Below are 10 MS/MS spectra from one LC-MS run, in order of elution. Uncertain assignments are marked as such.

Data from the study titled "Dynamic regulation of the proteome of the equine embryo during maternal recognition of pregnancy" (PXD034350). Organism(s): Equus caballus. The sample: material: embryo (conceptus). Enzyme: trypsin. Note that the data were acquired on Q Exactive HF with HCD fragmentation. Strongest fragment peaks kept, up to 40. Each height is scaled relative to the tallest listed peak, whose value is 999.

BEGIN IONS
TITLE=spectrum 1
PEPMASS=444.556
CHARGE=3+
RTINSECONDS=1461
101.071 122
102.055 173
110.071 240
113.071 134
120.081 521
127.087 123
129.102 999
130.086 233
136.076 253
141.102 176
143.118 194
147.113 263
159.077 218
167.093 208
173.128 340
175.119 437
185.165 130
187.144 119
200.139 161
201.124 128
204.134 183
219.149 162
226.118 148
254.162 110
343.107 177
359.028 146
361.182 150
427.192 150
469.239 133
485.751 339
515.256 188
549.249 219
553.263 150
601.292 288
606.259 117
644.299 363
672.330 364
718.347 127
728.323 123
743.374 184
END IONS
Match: VFDPQND[Carbamidomethyl]KPSK - 25% or GGRGGGDRGGFGPGK - 20% or VFDPQNDK[Carbamidomethyl]PSK - 10%
Observed mass: 1330.646 Da
Assignments for the first candidate: 101.071 imm(Q); 120.081 imm(F); 129.102 y1-H2O; 130.086 y1-NH3; 147.113 y1; 219.149 a2; 485.751 y8++

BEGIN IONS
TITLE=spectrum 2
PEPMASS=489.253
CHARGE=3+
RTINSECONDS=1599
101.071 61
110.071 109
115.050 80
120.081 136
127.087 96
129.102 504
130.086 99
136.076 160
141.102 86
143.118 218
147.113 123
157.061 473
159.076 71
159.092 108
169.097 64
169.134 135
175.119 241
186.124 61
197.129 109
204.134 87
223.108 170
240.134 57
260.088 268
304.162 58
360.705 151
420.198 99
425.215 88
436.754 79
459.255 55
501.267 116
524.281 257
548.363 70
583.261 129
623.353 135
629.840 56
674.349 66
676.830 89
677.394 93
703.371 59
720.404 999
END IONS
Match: [Carbamidomethyl]-PHQYPALTPEQK - 30% or PH[Carbamidomethyl]QYPALTPEQK - 5%
Observed mass: 1464.737 Da
Assignments for the first candidate: 101.071 imm(Q); 110.071 imm(H); 127.087 a1; 129.102 y1-H2O; 130.086 y1-NH3; 136.076 imm(Y); 147.113 y1; 420.198 b3; 501.267 y4; 583.261 b4

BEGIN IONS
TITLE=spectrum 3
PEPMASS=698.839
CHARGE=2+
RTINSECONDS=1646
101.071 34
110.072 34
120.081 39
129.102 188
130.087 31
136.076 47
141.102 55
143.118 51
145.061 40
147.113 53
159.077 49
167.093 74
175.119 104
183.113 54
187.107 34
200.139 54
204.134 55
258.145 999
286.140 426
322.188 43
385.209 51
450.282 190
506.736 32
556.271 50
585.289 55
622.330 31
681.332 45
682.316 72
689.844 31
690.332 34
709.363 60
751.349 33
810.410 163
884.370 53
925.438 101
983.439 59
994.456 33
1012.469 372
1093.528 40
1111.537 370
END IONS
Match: D[Carbamidomethyl]IVSDTSGDFRK - 50% or [Carbamidomethyl]-DIVSDTSGDFRK - 20%
Observed mass: 1395.663 Da
Assignments for the first candidate: 120.081 imm(F); 129.102 y1-H2O; 130.087 y1-NH3; 145.061 a1; 147.113 y1; 187.107 int. VS; 258.145 a2; 286.140 b2; 385.209 b3; 450.282 y3; 506.736 y9++; 556.271 y10++; 622.330 y5; 690.332 precursor-NH3++; 709.363 y6; 810.410 y7; 925.438 y8; 994.456 y9-H2O; 1012.469 y9; 1093.528 y10-H2O; 1111.537 y10

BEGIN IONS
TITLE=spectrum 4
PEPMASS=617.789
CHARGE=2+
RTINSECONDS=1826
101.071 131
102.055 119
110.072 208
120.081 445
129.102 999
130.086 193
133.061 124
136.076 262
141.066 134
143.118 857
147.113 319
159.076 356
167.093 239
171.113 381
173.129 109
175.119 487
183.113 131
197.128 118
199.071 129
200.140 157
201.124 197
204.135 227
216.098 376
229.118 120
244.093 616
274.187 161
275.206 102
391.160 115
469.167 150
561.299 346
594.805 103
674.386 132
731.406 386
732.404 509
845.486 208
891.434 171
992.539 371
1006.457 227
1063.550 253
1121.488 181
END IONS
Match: LDDC[Carbamidomethyl]GLTE[Carbamidomethyl]VR - 75%
Observed mass: 1233.563 Da
Assignments: 175.119 y1; 201.124 a2; 229.118 b2; 274.187 y2; 561.299 y4; 674.386 y5; 731.406 y6; 891.434 y7; 1006.457 y8; 1121.488 y9

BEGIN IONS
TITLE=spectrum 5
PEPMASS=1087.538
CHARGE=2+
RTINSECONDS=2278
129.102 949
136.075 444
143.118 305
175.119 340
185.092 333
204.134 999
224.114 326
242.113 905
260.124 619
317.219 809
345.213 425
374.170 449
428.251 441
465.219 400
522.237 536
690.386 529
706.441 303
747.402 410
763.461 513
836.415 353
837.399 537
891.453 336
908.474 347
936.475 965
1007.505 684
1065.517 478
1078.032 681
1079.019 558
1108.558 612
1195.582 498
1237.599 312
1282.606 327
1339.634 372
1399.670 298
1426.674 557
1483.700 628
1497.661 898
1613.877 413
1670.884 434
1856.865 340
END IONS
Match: KEFSPFGTITSAKVMMEGGR selected as M+1 - 55%
Observed mass: 2173.061 Da (M+1 peak)
Assignments: 175.119 y1; 747.402 b14++; 1007.505 b9; 1065.517 y10; 1078.032 precursor-H2O++; 1108.558 b10; 1195.582 b11

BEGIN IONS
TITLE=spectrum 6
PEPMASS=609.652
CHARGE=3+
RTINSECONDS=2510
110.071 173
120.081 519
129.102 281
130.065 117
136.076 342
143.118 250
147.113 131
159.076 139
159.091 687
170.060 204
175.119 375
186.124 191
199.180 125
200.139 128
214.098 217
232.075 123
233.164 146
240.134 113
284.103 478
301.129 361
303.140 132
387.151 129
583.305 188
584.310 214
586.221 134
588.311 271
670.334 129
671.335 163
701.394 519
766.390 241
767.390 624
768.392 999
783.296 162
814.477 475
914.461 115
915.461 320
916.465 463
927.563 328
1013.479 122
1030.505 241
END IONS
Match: AC[Carbamidomethyl]ADPAAGSVILLE[Carbamidomethyl]NLR - 40%
Observed mass: 1825.934 Da
Assignments: 175.119 y1; 232.075 b2; 240.134 int. PAA; 588.311 y4; 701.394 y5; 814.477 y6; 927.563 y7; 1013.479 b11

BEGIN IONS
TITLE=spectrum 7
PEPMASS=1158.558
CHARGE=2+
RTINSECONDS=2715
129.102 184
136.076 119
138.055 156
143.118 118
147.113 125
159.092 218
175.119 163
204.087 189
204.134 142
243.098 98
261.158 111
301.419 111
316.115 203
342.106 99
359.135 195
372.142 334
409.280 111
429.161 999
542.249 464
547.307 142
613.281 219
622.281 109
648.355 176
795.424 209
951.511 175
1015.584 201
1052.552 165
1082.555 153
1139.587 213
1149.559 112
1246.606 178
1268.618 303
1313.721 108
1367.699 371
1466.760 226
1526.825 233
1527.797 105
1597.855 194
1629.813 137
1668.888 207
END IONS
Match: WGDAGAEYVVESTGVFTTLE[Carbamidomethyl]K - 70%
Observed mass: 2315.101 Da
Assignments: 129.102 y1-H2O; 136.076 imm(Y); 147.113 y1; 159.092 imm(W); 359.135 b3; 547.307 y4; 648.355 y5; 795.424 y6; 951.511 y8; 1052.552 y9; 1139.587 y10; 1149.559 precursor-H2O++; 1268.618 y11; 1367.699 y12; 1466.760 y13; 1629.813 y14

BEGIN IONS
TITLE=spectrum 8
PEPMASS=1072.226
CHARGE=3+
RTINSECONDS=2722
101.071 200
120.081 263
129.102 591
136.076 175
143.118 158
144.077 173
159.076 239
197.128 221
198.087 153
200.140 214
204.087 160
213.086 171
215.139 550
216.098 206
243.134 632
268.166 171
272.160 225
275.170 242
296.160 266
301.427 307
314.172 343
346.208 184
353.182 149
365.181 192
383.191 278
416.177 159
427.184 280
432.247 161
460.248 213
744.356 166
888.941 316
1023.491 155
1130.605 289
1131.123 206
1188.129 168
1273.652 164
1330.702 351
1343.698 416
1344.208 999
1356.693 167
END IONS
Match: ELASQPDVDGFLVGGASLKPEFVD[Carbamidomethyl]IINAKQ - 20% or ELASQPDVDGFLVGGASLKPE[Carbamidomethyl]FVDIINAKQ - 15%
Observed mass: 3213.656 Da
Assignments for the first candidate: 101.071 imm(Q); 120.081 imm(F); 198.087 int. GAS-H2O; 215.139 a2; 216.098 int. GAS; 243.134 b2; 272.160 int. LAS; 275.170 y2; 296.160 b3-H2O; 314.172 b3; 346.208 y3; 383.191 b4-H2O; 427.184 int. PDVD; 460.248 y4; 1130.605 y21++; 1188.129 y22++; 1330.702 y11; 1343.698 y25++; 1344.208 y25++ iso1

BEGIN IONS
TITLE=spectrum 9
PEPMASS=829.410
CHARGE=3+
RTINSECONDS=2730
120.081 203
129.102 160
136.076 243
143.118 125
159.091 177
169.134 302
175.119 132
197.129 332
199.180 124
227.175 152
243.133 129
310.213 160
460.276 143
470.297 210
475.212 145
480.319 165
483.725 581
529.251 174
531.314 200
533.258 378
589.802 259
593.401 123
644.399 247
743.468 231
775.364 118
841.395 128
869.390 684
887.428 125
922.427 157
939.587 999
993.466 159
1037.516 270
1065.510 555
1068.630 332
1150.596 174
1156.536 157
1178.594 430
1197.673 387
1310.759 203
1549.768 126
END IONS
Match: STDRQWLIDTLYAFNSGNVER selected as M+1 - 90%
Theoretical neutral mass: 2484.2034 Da
Bond coverage: 6 of 20
Observed mass: 2485.208 Da (M+1 peak)
Assignments: 120.081 imm(F); 136.076 imm(Y); 159.091 imm(W); 175.119 y1; 775.364 y7; 887.428 b7; 922.427 y8; 993.466 y9; 1156.536 y10

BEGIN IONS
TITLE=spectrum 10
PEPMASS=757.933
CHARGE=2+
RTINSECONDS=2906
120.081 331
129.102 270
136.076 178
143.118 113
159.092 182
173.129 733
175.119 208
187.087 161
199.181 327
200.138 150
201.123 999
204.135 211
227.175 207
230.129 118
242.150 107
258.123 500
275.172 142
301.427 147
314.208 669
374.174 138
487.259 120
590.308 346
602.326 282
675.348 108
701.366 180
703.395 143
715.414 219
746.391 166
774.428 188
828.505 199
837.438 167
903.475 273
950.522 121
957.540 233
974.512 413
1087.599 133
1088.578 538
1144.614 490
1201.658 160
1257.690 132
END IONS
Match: not identified
Observed mass: 1513.851 Da